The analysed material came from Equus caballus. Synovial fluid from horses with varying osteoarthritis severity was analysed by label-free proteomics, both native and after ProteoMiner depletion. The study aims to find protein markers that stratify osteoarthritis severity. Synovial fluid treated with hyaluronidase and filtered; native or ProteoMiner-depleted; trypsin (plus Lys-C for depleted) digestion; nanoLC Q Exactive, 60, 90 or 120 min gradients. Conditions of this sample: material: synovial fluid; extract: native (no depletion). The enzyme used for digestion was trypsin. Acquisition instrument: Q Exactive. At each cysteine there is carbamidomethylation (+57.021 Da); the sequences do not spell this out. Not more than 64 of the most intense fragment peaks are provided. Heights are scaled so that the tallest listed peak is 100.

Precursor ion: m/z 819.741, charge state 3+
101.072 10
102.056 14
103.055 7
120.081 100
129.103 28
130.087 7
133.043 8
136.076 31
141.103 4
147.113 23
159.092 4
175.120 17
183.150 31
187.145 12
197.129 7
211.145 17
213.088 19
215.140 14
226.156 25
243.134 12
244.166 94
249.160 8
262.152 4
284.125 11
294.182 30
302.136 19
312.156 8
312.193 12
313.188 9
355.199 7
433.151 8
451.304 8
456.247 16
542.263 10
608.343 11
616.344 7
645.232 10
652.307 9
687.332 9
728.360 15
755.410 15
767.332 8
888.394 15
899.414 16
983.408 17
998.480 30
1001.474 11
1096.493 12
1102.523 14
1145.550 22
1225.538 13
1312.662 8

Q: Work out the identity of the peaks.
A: 147.113: y1+ +K, 244.166: y2+ +P, 456.247: y4+ +PD, 728.360: y7+ +GNT, 888.394: y8+ +C, 1001.474: y9+ +I, 1102.523: y10+ +T, 1312.662: y12+ +PL, 687.332: b7+, 899.414: b9+ +PD, 998.480: b10+ +V, 1145.550: b11+ +F, 129.103: y1-H2O+, 130.087: y1-NH3+, 226.156: y2-H2O+, 183.150: internal-PL-CO, 187.145: internal-LT-CO, 197.129: internal-LT-H2O, 211.145: internal-PL, 213.088: internal-PD, 215.140: internal-LT, 284.125: internal-APD, 294.182: internal-PLT-H2O, 312.156: internal-PDV, 312.193: internal-PLT, 313.188: internal-SPK, 433.151: internal-CGNT, 608.343: internal-PKAPDV, 102.056: imm E, 120.081: imm F, 133.043: imm C(cam)

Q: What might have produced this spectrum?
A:
#1 SSESPKAPDVFPLTICGNTPDPK	0.99